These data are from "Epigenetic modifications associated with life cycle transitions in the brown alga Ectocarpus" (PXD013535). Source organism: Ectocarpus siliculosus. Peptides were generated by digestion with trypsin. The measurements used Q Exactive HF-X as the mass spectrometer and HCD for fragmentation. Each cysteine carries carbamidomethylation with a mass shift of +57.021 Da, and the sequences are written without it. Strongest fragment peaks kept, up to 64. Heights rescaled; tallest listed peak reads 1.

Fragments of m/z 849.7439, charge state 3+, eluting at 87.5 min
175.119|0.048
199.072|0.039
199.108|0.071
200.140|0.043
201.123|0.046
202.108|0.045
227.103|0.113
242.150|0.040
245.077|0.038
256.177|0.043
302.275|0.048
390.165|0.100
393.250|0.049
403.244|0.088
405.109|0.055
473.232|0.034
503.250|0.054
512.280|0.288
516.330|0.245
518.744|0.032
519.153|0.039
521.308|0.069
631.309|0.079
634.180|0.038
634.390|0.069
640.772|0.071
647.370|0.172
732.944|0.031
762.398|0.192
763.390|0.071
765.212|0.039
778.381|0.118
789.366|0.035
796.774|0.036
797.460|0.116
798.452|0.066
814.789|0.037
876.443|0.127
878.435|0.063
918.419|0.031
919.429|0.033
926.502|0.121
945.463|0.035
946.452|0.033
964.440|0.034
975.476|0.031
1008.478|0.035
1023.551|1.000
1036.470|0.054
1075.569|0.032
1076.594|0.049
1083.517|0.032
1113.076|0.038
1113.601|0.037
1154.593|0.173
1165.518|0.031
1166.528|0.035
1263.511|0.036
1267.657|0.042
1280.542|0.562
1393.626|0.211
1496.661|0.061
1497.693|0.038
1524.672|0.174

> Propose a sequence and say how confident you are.
RVFIMDNCEDLMPEYLQFVK (confidence 0.99)

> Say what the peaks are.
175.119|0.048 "?"
199.072|0.039 "?"
199.108|0.071 "int PE-CO"
200.140|0.043 "?"
201.123|0.046 "?"
202.108|0.045 "?"
227.103|0.113 "int PE"
242.150|0.040 "int LQ"
245.077|0.038 "int ED"
256.177|0.043 "b2"
302.275|0.048 "?"
390.165|0.100 "int PEY"
393.250|0.049 "y3"
403.244|0.088 "b3"
405.109|0.055 "int CED"
473.232|0.034 "?"
503.250|0.054 "int PEYL"
512.280|0.288 "y8^2"
516.330|0.245 "b4"
518.744|0.032 "b8^2"
519.153|0.039 "int DNCE"
521.308|0.069 "y4"
631.309|0.079 "int PEYLQ"
634.180|0.038 "?"
634.390|0.069 "y5"
640.772|0.071 "b10^2"
647.370|0.172 "b5"
732.944|0.031 "?"
762.398|0.192 "b6"
763.390|0.071 "?"
765.212|0.039 "?"
778.381|0.118 "int PEYLQF"
789.366|0.035 "?"
796.774|0.036 "?"
797.460|0.116 "y6"
798.452|0.066 "?"
814.789|0.037 "?"
876.443|0.127 "b7"
878.435|0.063 "?"
918.419|0.031 "?"
919.429|0.033 "?"
926.502|0.121 "y7"
945.463|0.035 "?"
946.452|0.033 "?"
964.440|0.034 "?"
975.476|0.031 "?"
1008.478|0.035 "a8"
1023.551|1.000 "y8"
1036.470|0.054 "b8"
1075.569|0.032 "?"
1076.594|0.049 "?"
1083.517|0.032 "?"
1113.076|0.038 "?"
1113.601|0.037 "?"
1154.593|0.173 "y9"
1165.518|0.031 "b9"
1166.528|0.035 "b9 13C"
1263.511|0.036 "b10-NH3"
1267.657|0.042 "?"
1280.542|0.562 "b10"
1393.626|0.211 "b11"
1496.661|0.061 "?"
1497.693|0.038 "?"
1524.672|0.174 "b12"